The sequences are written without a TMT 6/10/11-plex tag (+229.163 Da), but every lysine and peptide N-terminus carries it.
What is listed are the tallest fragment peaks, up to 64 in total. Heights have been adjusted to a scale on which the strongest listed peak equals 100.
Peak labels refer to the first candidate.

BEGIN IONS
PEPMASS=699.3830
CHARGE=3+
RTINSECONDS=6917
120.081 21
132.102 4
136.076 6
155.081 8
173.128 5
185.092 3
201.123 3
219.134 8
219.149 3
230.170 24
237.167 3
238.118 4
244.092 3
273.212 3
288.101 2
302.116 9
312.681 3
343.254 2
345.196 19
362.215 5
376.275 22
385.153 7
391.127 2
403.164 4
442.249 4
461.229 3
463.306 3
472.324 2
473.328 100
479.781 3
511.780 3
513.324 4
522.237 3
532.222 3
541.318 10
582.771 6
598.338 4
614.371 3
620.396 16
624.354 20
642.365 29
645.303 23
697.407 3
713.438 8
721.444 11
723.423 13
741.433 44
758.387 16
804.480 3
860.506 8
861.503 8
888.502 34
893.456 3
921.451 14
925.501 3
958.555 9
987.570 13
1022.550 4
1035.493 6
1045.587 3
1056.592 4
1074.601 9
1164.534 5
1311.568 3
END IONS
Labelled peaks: 120.08 is imm(F) | 155.08 is PG internal | 173.13 is VT-CO internal | 185.09 is SP internal | 201.12 is VT internal | 230.17 is tag ion | 237.17 is y2(2+) | 302.12 is PGM[Oxidation] internal | 345.20 is b1 | 376.28 is y1 | 403.16 is PGM[Oxidation]T internal | 442.25 is b2 | 473.33 is y2 | 479.78 is y7-CH4SO(2+) | 511.78 is y7(2+) | 513.32 is a3 | 541.32 is b3 | 614.37 is a4 | 620.40 is y3 | 624.35 is b4-H2O | 642.37 is b4 | 713.44 is a5 | 721.44 is y4 | 723.42 is b5-H2O | 741.43 is b5 | 804.48 is y5-CH4SO | 860.51 is a6 | 861.50 is y6-CH4SO | 888.50 is b6 | 925.50 is y6 | 958.56 is y7-CH4SO | 987.57 is b7 | 1022.55 is y7 | 1045.59 is y8-CH4SO | 1056.59 is b8-H2O | 1074.60 is b8
Peptide: DPVTVFVSPGM[Oxidation]TFPK, good
Modified residues: oxidation on M11 | Formula: C92[13C]8H156N18[15N]2O26S | Precursor mass error: -7.5 ppm | Explained intensity: 76% | Bonds covered: 13 of 14 | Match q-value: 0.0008 | Neutral mass: 2095.127 Da

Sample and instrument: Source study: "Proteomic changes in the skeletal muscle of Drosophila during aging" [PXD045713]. The sample comes from Drosophila melanogaster. Sample details: run type: fraction series; strain: w1118; material: thorax (skeletal muscle), male; mixed conditions: age 1 week and 8 weeks; fraction: 7. Digestion of the proteins employed trypsin. Recorded with HCD fragmentation (instrument: Orbitrap Fusion).